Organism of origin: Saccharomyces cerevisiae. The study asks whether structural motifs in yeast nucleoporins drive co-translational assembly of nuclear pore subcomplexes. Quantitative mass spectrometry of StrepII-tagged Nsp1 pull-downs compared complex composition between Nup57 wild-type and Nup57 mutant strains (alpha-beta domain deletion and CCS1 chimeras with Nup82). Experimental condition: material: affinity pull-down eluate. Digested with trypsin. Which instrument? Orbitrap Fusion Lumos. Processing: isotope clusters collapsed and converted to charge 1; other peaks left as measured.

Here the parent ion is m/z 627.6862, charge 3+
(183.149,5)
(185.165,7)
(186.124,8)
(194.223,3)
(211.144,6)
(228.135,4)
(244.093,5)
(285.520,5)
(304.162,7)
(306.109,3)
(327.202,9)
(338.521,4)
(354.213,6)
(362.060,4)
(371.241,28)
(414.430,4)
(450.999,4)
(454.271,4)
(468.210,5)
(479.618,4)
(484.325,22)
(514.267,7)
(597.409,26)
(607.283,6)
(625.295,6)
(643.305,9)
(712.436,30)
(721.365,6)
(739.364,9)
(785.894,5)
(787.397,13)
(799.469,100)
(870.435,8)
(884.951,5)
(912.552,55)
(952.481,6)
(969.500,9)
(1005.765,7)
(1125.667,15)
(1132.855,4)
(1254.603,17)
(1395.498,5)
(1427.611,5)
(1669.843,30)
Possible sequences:
1. ENINTAINVLSDLLPVR: 0.99
Error: +0.0 ppm | Intensity explained: 69% | Backbone bonds with an ion: 10 of 16 | Protein: Centromere-binding protein 1 (CBF1, P17106) | Position in protein: 236-252 | Neutral mass: 1880.037 Da
Identified fragments:
(183.149,5) "LP-CO internal"
(185.165,7) "n/a"
(186.124,8) "y3²⁺"
(194.223,3) "n/a"
(211.144,6) "LP internal"
(228.135,4) "NI internal"
(244.093,5) "b2"
(285.520,5) "n/a"
(304.162,7) "n/a"
(306.109,3) "n/a"
(327.202,9) "INV internal"
(338.521,4) "n/a"
(354.213,6) "y3-NH3"
(362.060,4) "n/a"
(371.241,28) "y3"
(414.430,4) "n/a"
(450.999,4) "n/a"
(454.271,4) "n/a"
(468.210,5) "n/a"
(479.618,4) "n/a"
(484.325,22) "y4"
(514.267,7) "n/a"
(597.409,26) "y5"
(607.283,6) "n/a"
(625.295,6) "b6-H2O"
(643.305,9) "b6"
(712.436,30) "y6"
(721.365,6) "n/a"
(739.364,9) "b7-NH3"
(785.894,5) "n/a"
(787.397,13) "n/a"
(799.469,100) "y7"
(870.435,8) "b8"
(884.951,5) "n/a"
(912.552,55) "y8"
(952.481,6) "b9-NH3"
(969.500,9) "b9"
(1005.765,7) "n/a"
(1125.667,15) "y10"
(1132.855,4) "n/a"
(1254.603,17) "n/a"
(1395.498,5) "n/a"
(1427.611,5) "n/a"
(1669.843,30) "n/a"